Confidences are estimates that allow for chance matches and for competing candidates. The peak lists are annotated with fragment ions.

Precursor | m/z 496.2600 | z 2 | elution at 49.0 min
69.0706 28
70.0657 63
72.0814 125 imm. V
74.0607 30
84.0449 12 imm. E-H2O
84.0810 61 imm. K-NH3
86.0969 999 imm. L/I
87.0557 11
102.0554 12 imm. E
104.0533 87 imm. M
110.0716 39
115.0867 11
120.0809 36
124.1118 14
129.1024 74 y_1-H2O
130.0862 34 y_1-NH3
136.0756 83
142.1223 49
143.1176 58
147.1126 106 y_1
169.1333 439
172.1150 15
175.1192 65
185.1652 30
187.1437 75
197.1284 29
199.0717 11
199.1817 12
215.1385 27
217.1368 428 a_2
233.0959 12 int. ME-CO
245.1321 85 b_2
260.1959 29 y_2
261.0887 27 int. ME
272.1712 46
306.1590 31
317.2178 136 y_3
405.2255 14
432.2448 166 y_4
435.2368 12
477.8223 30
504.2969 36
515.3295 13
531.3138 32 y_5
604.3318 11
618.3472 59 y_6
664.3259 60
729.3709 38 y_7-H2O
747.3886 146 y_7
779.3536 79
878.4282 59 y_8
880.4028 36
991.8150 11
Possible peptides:
1. IMESVN[+0.9840]GLK [99%]
Molecular formula: C42H74N10O15S
Mass error: -0.1 ppm
Species: Homo sapiens
Measured neutral mass: 990.505 Da
Order not fixed by the main ion series: none

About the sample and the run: The sample comes from Homo sapiens. Conditions of this sample: material: cultured cells; fraction: HILIC fraction 11. The peptides result from digestion with trypsin. The spectra were recorded with HCD fragmentation.